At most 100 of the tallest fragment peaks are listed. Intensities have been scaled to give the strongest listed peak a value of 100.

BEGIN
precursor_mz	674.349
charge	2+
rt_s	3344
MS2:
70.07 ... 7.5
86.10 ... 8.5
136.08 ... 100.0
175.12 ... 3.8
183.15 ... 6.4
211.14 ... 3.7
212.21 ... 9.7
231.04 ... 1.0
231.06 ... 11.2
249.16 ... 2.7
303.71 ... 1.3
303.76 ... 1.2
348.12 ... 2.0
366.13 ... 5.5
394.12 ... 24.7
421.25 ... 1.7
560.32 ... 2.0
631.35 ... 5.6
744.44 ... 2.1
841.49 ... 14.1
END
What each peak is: 175.12 -> y1; 560.32 -> y5; 631.35 -> y6; 744.44 -> y7; 841.49 -> y8; 421.25 -> y8^2; 231.06 -> b2; 394.12 -> b3; 366.13 -> a3; 183.15 -> int(IP-CO); 211.14 -> int(IP); 70.07 -> P immonium; 86.10 -> L/I immonium; 136.08 -> Y immonium
Rank 1: DDYIPLATNAVR - 99%
Formula: C59H94N16O20; Calculated mass: 1346.6830 Da; Intensity explained: 92%; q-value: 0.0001; Observed mass: 1346.683 Da

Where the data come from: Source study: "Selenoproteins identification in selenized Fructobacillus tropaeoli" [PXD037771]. The sample is from Fructobacillus tropaeoli. Sample conditions: strain: CRL 2034; material: cell-free extract; medium: MRSf; time: 24 h growth; extract: size-exclusion chromatography selenium peak fraction, trypsin digest. The sample was digested using trypsin. Instrument: Q Exactive HF (fragmentation by HCD).